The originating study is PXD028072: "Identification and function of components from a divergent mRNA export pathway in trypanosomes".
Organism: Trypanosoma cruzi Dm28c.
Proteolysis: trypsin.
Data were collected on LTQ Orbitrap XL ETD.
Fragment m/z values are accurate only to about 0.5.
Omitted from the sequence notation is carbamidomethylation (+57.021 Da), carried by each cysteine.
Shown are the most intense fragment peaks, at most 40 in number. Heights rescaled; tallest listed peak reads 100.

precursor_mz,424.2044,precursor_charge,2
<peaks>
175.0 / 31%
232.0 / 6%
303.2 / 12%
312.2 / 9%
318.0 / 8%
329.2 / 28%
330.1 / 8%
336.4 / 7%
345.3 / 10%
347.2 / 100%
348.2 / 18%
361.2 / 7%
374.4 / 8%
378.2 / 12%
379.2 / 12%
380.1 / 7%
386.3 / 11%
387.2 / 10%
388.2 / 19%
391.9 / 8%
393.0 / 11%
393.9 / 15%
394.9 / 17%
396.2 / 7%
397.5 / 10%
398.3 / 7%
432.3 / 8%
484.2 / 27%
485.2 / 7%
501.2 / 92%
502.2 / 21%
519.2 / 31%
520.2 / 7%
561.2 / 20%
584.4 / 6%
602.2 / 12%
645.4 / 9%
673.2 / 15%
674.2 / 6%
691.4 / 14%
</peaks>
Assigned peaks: [(175.0, "y1+"), (312.2, "b3-NH3+"), (329.2, "b3+"), (347.2, "y3+"), (386.3, "b4+"), (484.2, "b5-NH3+"), (485.2, "b5-NH3+ isotope"), (501.2, "b5+"), (519.2, "y5+"), (520.2, "y5+ isotope"), (584.4, "b6-H2O+"), (602.2, "b6+"), (673.2, "b7+"), (691.4, "y7+")]
Hits:
  RGDGDTAR (very strong)
Modified residues: none
Error: -0.2 ppm
Intensity explained: 58%
Backbone bonds with an ion: 6 of 7
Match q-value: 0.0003
Protein: 3-oxo-5-alpha-steroid 4-dehydrogenase (TCDM_03956, V5BMF2)
Protein positions: 116-123
Protein's organism: Trypanosoma cruzi
Observed mass: 846.394 Da
Stretches of unproven order: G2-D3